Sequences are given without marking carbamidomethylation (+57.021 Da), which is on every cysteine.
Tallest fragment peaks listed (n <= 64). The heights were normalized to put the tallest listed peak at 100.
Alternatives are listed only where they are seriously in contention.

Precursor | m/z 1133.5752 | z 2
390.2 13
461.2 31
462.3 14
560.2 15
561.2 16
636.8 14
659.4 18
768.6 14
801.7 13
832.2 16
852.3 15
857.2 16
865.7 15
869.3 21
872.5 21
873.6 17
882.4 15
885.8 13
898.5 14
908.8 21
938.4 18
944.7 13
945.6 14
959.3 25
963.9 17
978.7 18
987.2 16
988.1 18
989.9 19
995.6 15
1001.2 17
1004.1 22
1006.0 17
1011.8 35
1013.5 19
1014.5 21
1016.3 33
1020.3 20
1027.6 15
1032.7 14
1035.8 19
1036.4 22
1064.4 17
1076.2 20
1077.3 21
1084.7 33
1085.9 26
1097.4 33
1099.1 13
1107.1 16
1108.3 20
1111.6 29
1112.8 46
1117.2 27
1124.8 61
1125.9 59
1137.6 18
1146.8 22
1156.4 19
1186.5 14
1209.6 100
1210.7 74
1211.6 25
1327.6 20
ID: LQVNGQQGGGSEPAAAAAVVAAGDK, 99%
Mods: none; Formula: C94H156N30O35; Calculated mass: 2265.1349 Da; Error: +0.4 ppm; Matched intensity: 18%; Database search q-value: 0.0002; From protein: Poly(U)-binding-splicing factor PUF60 (PUF60, Q9UHX1); Position in protein: 8-32; Organism: Homo sapiens; Precursor neutral mass: 2265.136 Da; Cleavage: one end was not made by the enzyme
Ion assignments: 390.2 -> y4+ | 461.2 -> y5+ | 560.2 -> y6+ | 659.4 -> y7+ | 872.5 -> y10+ | 882.4 -> b9+ | 1014.5 -> y12+ | 1111.6 -> y13+ | 1124.8 -> precursor-H2O++ | 1137.6 -> b12-H2O+ | 1327.6 -> y15+

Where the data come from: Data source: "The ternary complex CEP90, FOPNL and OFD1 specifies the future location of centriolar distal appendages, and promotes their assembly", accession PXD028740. The analysed material came from Homo sapiens. Recorded for this sample: strain: HEK293 Flp-In T-REx; material: centrosome-nucleus complexes; extract: streptavidin pull-down (BioID). The proteins underwent trypsin digestion. Data were collected with CID fragmentation on Orbitrap Fusion. Fragment tolerance: 0.5 m/z.